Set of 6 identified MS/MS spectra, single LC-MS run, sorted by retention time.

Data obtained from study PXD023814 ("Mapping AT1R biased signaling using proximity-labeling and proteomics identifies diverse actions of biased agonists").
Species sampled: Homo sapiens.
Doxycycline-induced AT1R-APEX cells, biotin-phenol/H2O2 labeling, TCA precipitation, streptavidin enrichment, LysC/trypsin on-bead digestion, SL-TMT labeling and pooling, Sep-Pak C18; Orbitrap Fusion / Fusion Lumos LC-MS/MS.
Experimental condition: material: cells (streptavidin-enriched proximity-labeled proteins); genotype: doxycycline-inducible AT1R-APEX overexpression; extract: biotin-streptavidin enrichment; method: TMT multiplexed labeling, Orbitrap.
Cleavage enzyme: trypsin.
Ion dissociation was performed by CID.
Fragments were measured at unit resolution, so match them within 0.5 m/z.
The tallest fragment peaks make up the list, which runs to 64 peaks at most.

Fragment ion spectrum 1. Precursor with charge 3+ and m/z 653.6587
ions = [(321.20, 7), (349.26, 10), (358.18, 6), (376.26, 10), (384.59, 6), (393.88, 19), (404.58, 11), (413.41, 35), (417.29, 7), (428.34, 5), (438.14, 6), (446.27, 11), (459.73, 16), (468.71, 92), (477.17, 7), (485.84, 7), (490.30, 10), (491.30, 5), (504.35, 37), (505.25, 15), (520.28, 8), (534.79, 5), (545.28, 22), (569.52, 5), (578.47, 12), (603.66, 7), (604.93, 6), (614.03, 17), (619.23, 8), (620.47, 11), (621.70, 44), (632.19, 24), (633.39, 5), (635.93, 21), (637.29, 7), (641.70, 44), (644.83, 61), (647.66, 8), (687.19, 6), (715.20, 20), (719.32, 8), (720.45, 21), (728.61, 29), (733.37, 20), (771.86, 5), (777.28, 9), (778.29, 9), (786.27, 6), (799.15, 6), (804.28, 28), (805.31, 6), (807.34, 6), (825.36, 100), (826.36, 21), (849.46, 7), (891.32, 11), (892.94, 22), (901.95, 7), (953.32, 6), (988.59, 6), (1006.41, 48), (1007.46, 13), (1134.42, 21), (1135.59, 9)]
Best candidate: (+229.16)-ESVSTASDQPSHSLER 0.99
Elemental formula: C77[13C]4H132N23[15N]O32 | Monoisotopic mass: 1957.9544 Da | Explained intensity: 52% | Order not fixed by the main ion series: E1-S2, P10-S11, L14-E15
Annotated peaks:
m/z 321.20: y5²⁺
m/z 413.41: y7²⁺
m/z 417.29: y3
m/z 446.27: b2
m/z 477.17: y8²⁺
m/z 504.35: y4
m/z 505.25: y4 13C
m/z 534.79: y9²⁺
m/z 545.28: b3
m/z 578.47: y10²⁺
m/z 614.03: y11²⁺
m/z 632.19: b4
m/z 633.39: b4 13C
m/z 715.20: b5-H2O
m/z 728.61: b12²⁺ or y6
m/z 733.37: b5
m/z 771.86: b13²⁺
m/z 804.28: b6
m/z 805.31: b6 13C
m/z 807.34: y7-H2O
m/z 825.36: y7
m/z 826.36: y7 13C
m/z 891.32: b7
m/z 892.94: b15²⁺
m/z 953.32: y8
m/z 1006.41: b8
m/z 1007.46: b8 13C
m/z 1134.42: b9
m/z 1135.59: b9 13C

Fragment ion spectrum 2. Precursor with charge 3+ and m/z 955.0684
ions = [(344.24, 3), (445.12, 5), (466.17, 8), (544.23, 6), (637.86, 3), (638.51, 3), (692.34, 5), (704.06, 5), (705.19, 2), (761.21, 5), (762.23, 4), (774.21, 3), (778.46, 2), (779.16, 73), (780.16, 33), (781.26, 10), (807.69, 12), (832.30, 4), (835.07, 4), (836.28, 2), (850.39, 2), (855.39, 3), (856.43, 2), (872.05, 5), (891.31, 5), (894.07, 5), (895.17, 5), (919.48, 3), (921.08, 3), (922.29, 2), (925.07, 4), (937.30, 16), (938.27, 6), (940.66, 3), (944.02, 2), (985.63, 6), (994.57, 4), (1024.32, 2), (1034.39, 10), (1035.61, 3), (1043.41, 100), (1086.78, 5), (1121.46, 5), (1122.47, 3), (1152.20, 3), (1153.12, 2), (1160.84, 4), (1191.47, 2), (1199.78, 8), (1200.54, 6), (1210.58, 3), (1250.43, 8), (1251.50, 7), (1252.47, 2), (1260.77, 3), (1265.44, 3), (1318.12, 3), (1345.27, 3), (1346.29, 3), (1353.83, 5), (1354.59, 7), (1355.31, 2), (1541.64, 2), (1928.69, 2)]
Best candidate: (+229.16)-NTVC(+57.02)QC(+57.02)EEGTFREEDSPEMC(+57.02)R 0.99
Elemental formula: C110[13C]4H180N33[15N]O44S4 | Monoisotopic mass: 2862.1880 Da | Explained intensity: 66% | Order not fixed by the main ion series: C4-Q5, C6-E7, G9-R12, P17-E18, M19-C20
Annotated peaks:
m/z 344.24: b1
m/z 445.12: b2
m/z 466.17: y3
m/z 544.23: b3
m/z 692.34: y5
m/z 761.21: y6-H2O
m/z 779.16: y6
m/z 780.16: y6 13C
m/z 807.69: y13²⁺
m/z 832.30: b5
m/z 872.05: y14²⁺
m/z 894.07: y7
m/z 921.08: b13²⁺
m/z 985.63: b14²⁺
m/z 1034.39: b15-NH3²⁺ or b15-H2O²⁺
m/z 1043.41: b15²⁺
m/z 1121.46: b7
m/z 1122.47: b7 13C
m/z 1152.20: y9
m/z 1153.12: y9 13C
m/z 1250.43: b8
m/z 1251.50: b8 13C
m/z 1345.27: b20²⁺

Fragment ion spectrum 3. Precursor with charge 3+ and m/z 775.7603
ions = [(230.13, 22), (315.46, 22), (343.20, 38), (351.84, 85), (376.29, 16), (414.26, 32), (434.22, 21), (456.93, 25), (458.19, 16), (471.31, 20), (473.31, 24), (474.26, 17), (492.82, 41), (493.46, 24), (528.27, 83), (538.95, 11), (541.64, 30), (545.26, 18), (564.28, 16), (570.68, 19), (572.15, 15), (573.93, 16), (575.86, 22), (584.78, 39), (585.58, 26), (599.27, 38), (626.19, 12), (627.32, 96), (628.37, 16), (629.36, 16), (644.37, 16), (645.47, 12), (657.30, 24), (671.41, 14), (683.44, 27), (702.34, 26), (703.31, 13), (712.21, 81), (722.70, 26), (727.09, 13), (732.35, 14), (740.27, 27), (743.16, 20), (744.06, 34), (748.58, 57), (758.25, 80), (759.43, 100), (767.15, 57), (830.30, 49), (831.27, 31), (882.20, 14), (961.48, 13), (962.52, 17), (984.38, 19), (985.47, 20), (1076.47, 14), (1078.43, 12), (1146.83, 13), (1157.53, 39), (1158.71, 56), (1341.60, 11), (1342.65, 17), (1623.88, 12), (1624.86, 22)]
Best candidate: (+229.16)-K(+229.16)DPANPSPVMPGIATSER 0.90
Elemental formula: C95[13C]8H171N25[15N]2O31S | Monoisotopic mass: 2324.2564 Da | Explained intensity: 28% | Order not fixed by the main ion series: K1-D2, P3-N5, P8-V9, P11-I13, A14-E17
Annotated peaks:
m/z 351.84: b2²⁺
m/z 492.82: b5²⁺
m/z 541.64: b6²⁺
m/z 545.26: y5-H2O
m/z 584.78: b7²⁺
m/z 671.41: y13²⁺
m/z 702.34: b2
m/z 703.31: b2 13C
m/z 748.58: b10²⁺
m/z 830.30: y8
m/z 831.27: y8 13C
m/z 882.20: b13²⁺
m/z 961.48: y9
m/z 984.38: b5
m/z 1076.47: b17²⁺
m/z 1157.53: y11
m/z 1341.60: y13
m/z 1623.88: y16

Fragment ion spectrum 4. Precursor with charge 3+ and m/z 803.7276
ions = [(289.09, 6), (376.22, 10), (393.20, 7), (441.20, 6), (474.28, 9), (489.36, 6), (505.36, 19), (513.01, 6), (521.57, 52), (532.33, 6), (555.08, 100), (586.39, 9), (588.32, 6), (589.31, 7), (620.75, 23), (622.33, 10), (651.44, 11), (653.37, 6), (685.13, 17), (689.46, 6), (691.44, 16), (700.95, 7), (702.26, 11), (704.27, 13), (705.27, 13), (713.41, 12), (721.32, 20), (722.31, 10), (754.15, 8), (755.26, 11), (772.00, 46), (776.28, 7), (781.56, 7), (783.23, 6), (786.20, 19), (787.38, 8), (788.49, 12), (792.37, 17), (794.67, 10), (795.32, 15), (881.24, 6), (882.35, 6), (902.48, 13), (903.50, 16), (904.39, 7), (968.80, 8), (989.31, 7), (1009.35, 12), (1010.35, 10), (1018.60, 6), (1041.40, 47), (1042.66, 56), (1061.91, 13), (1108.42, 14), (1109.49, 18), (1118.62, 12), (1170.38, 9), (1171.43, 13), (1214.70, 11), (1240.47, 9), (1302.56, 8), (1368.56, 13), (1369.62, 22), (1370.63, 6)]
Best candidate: (+229.16)-TYQVC(+57.02)QVMEPNQNNWLR 0.99
Elemental formula: C101[13C]4H162N29[15N]O31S2 | Monoisotopic mass: 2408.1568 Da | Explained intensity: 35% | Order not fixed by the main ion series: T1-Q3, P10-Q12, L16-R17
Annotated peaks:
m/z 441.20: b5²⁺
m/z 474.28: y3
m/z 521.57: y8²⁺
m/z 588.32: y4
m/z 620.75: b8²⁺
m/z 622.33: b3
m/z 651.44: y10²⁺
m/z 700.95: y11²⁺
m/z 702.26: y5
m/z 704.27: b4-NH3
m/z 721.32: b4
m/z 722.31: b4 13C
m/z 881.24: b5
m/z 902.48: b13-H2O²⁺
m/z 968.80: b14²⁺
m/z 1009.35: b6
m/z 1010.35: b6 13C
m/z 1041.40: y8
m/z 1061.91: b15²⁺
m/z 1108.42: b7
m/z 1170.38: y9
m/z 1368.56: b9

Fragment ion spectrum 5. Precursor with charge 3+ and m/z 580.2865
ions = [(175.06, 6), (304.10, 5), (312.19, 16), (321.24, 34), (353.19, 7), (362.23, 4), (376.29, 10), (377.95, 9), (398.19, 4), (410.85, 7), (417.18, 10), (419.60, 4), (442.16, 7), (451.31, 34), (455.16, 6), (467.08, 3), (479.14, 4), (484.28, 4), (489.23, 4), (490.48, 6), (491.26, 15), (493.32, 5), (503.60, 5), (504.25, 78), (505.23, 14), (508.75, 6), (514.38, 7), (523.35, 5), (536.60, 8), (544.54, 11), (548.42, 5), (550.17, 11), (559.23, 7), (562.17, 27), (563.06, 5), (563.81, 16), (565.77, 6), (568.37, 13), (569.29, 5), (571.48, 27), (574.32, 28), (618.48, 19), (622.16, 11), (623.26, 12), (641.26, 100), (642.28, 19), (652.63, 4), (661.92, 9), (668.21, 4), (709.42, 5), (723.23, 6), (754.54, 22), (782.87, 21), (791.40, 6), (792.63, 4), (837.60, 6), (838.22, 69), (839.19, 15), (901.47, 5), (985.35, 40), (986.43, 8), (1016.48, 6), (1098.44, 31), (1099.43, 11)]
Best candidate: (+229.16)-TC(+57.02)MTDFLHSLER 0.99
Elemental formula: C71[13C]4H120N19[15N]O23S2 | Monoisotopic mass: 1737.8381 Da | Explained intensity: 73% | Order not fixed by the main ion series: T1-C2
Annotated peaks:
m/z 175.06: y1
m/z 304.10: y2
m/z 321.24: y5²⁺
m/z 377.95: y6²⁺
m/z 417.18: y3
m/z 451.31: y7²⁺
m/z 484.28: b6-H2O²⁺
m/z 491.26: b2
m/z 493.32: b6²⁺
m/z 504.25: y4
m/z 505.23: y4 13C
m/z 508.75: y8²⁺
m/z 550.17: b7²⁺ or y9-H2O²⁺
m/z 559.23: y9²⁺
m/z 574.32: precursor-H2O³⁺
m/z 618.48: b8²⁺
m/z 622.16: b3
m/z 623.26: y5-H2O
m/z 641.26: y5
m/z 642.28: y5 13C
m/z 661.92: b9²⁺
m/z 723.23: b4
m/z 754.54: y6
m/z 782.87: b11²⁺
m/z 838.22: b5
m/z 839.19: b5 13C
m/z 901.47: y7
m/z 985.35: b6
m/z 986.43: b6 13C
m/z 1016.48: y8
m/z 1098.44: b7
m/z 1099.43: b7 13C

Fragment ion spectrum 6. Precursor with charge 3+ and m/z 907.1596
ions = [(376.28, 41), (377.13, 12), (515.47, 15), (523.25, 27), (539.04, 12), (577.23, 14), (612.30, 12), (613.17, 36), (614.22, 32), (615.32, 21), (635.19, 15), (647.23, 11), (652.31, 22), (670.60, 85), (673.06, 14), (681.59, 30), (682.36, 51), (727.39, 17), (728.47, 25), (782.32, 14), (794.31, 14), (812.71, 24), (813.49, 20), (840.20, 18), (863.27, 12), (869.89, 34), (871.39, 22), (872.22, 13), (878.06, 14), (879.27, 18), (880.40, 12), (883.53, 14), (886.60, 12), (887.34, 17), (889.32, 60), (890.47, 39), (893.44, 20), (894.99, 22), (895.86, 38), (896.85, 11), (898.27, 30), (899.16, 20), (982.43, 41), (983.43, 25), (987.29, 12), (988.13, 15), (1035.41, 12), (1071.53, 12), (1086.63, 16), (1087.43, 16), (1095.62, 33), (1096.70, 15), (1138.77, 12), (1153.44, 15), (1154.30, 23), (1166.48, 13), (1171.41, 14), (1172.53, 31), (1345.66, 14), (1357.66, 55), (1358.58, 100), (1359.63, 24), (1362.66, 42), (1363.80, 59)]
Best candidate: (+229.16)-ILGTPTEETWPGILSNEEFK(+229.16) 0.99
Elemental formula: C119[13C]8H197N25[15N]2O38 | Monoisotopic mass: 2718.4522 Da | Explained intensity: 33% | Order not fixed by the main ion series: I1-T9, P11-I13, S15-E17
Annotated peaks:
m/z 376.28: y1
m/z 377.13: y1 13C
m/z 523.25: y2
m/z 652.31: y3
m/z 670.60: b10-H2O²⁺
m/z 682.36: y10²⁺
m/z 869.89: b14²⁺
m/z 982.43: y6
m/z 983.43: y6 13C
m/z 1095.62: y7
m/z 1096.70: y7 13C
m/z 1171.41: b9
m/z 1172.53: b19²⁺
m/z 1357.66: b10
m/z 1362.66: y10